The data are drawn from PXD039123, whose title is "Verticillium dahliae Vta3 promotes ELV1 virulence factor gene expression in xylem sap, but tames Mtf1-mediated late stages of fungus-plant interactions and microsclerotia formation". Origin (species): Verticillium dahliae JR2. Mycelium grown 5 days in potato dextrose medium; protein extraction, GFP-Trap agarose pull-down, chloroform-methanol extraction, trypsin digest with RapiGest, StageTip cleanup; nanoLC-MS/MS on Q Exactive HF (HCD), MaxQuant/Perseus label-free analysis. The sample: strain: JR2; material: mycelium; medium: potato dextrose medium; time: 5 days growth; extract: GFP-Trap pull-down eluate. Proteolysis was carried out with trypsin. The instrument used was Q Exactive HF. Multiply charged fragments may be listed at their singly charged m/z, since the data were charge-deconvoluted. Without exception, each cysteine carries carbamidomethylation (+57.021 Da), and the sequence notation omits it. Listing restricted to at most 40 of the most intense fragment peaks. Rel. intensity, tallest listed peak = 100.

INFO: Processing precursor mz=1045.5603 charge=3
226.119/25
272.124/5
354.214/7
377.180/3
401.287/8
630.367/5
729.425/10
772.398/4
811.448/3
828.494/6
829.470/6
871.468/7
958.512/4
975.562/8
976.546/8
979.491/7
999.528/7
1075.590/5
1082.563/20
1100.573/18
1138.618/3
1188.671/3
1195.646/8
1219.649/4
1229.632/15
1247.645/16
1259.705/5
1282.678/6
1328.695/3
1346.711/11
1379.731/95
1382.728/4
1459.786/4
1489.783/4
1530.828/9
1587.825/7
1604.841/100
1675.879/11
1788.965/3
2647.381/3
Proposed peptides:
1) AAEPQKFVQTFVLAPQPSGYFVVNDILR	0.99
Precursor error: -0.3 ppm; Bonds covered: 17 of 27; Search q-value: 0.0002
Assigned peaks: PQ internal (226.119); b3 (272.124); PQK internal (354.214); QTF internal (377.180); y3 (401.287); y6 (729.425); b7 (772.398); y7 (828.494); b8 (871.468); y8 (975.562); b9 (999.528); b10-H2O (1082.563); b10 (1100.573); y9 (1138.618); y10 (1195.646); a11 (1219.649); b11-H2O (1229.632); b11 (1247.645); y11 (1282.678); b12-H2O (1328.695); b12 (1346.711); y12 (1379.731); b13 (1459.786); y13-H2O (1489.783); b14 (1530.828); y14-NH3 (1587.825); y14 (1604.841); y15 (1675.879); y16 (1788.965)